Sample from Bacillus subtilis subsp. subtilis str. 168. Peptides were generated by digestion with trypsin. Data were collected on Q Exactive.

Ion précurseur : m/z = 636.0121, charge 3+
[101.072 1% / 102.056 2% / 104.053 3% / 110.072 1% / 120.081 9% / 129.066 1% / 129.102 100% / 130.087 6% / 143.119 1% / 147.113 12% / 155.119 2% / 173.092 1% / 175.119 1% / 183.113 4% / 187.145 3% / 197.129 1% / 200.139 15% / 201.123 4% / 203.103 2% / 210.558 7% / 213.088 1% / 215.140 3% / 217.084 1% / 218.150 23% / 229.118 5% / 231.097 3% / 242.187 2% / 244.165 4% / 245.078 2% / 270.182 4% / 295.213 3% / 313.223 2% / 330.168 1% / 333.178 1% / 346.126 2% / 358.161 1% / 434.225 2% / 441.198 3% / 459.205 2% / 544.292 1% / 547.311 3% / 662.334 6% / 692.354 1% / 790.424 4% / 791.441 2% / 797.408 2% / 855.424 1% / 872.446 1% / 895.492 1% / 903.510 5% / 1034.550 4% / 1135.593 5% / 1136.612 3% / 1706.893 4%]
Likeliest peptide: AKLDETLTMLKDLTDAK
Posterior probability: 99%
Modified residues: none
Molecular formula: C82H144N20O29S
Calculated mass: 1905.0129 Da
Error: +0.8 ppm
Share of listed intensity explained: 75%
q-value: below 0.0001
Order taken from the database: A1-K2, D4-L7
Assignments:
imm. E	102.06
imm. M	104.05
y1-H2O	129.10
y1-NH3	130.09
y1	147.11
b2-NH3	183.11
b2	200.14
y2-NH3	201.12
y2	218.15
b3-H2O	295.21
b3	313.22
internal DLT	330.17
y3	333.18
internal DET	346.13
internal LDE	358.16
y4	434.23
internal LDET	459.21
y5	547.31
y6	662.33
y7	790.42
y14 2+	797.41
y8	903.51
y9	1034.55
y10	1135.59
y15	1706.89